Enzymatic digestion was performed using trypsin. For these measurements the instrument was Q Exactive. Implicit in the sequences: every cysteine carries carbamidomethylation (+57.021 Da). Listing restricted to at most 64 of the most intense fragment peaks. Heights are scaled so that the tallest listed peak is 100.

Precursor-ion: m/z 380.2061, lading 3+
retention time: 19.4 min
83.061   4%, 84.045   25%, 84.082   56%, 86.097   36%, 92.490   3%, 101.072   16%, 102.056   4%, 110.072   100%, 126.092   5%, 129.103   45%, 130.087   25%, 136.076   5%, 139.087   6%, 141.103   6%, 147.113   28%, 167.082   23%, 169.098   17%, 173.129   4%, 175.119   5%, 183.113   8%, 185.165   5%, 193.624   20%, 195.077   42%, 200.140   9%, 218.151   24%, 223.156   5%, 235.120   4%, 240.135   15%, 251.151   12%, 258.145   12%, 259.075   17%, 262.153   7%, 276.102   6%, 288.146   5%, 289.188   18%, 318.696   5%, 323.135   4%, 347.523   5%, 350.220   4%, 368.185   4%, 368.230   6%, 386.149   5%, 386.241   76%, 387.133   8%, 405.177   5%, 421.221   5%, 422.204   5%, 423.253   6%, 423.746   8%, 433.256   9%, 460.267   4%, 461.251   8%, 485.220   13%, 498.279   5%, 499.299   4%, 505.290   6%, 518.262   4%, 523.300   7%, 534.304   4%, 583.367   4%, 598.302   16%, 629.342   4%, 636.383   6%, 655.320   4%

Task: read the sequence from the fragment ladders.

Since the precursor at m/z 380.2061 has charge 3+, its neutral mass is 1137.596 Da.

Stepping through the y ions from the C-terminus, beginning from water plus a proton (19.018):
y1 147.113: +128.095 = K
y2 218.151: +71.038 = A
y3 289.188: +71.037 = A
y4 386.241: +97.053 = P
y5 523.300: +137.059 = H
y6 636.383: +113.083 = L/I
Between the last y ion and the whole peptide (MH+): 502.22 = an unassigned stretch

These singly charged ions give only part of the sequence: (502.22 Da)LHPAAK. I and L are not distinguished.

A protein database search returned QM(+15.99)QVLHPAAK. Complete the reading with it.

Gap 502.22 -> QM(+15.99)QV (502.221)
Whole peptide: calculated 1137.596 Da, measured 1137.596.

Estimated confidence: very strong
What each peak is: {"y1": 147.113, "y2": 218.151, "y3": 289.188, "y4": 386.241, "y4^2": 193.624, "y5": 523.300, "y5^2": 262.153, "y6": 636.383, "y6^2": 318.696, "y7^2": 368.230, "b2": 276.102, "y1-H2O": 129.103, "y1-NH3": 130.087, "y2-H2O": 200.140, "y8-NH3^2": 423.746, "b2-NH3": 259.075, "b3-H2O": 386.149, "b3-NH3": 387.133, "b4-H2O": 485.220, "b5-H2O": 598.302, "b6-H2O^2": 368.185, "a1": 101.072, "internal-PA-CO": 141.103, "internal-PA": 169.098, "internal-LH-CO": 223.156, "internal-HP": 235.120, "internal-PAA": 240.135, "internal-LH": 251.151, "internal-VLH": 350.220, "imm Q-NH3": 84.045, "imm K-NH3": 84.082, "imm L/I": 86.097, "imm H": 110.072}